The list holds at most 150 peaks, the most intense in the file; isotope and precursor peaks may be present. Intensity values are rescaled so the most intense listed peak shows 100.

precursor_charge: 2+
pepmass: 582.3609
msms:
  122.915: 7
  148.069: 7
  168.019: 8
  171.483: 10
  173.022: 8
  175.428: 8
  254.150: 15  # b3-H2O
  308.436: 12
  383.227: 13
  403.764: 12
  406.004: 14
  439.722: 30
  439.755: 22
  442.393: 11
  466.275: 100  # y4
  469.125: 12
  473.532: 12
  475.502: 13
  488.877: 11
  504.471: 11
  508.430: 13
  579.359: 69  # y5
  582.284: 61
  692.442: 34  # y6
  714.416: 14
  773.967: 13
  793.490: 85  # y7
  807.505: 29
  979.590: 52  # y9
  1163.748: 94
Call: AISVTIIPPPR
Reliability: confident
Molecular formula: C54H94N14O14 | Backbone bonds with an ion: 5 of 10 | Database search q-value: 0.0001 | Precursor neutral mass: 1162.707 Da

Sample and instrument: organism=Arabidopsis thaliana. The sample: strain: Col-0; extract: anti-YFP co-immunoprecipitate. Protein cleavage by trypsin. Run on Q Exactive. Multiply charged fragments may be listed at their singly charged m/z, since the data were charge-deconvoluted.